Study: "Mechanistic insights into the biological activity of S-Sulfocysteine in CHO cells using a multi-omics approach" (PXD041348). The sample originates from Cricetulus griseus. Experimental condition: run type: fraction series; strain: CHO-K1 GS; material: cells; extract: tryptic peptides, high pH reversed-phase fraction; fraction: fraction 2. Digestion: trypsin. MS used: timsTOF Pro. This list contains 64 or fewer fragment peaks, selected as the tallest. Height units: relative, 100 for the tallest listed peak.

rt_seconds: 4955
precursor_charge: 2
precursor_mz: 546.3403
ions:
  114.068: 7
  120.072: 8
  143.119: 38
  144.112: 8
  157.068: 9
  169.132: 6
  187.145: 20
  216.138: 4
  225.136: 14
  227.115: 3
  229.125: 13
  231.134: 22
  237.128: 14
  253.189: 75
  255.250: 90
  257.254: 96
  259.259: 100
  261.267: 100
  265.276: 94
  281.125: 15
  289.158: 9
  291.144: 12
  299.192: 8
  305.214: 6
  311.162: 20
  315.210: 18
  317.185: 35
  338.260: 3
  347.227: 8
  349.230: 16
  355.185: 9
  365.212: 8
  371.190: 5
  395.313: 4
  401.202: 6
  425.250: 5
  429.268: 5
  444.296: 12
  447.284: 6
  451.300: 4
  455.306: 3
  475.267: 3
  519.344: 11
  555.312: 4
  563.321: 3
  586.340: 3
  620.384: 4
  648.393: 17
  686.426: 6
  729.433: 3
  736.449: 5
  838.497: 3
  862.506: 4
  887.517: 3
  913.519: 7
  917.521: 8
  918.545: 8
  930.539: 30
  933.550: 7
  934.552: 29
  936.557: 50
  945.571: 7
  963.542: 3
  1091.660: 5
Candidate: [TMTpro]-TLEVGIR, 80%
Observed mass: 1090.666 Da
Ions assigned: 305.21: cleaved tag, 444.30: y4, 519.34: b2, 620.38: a3, 648.39: b3, 686.43: y6, 729.43: b4-H2O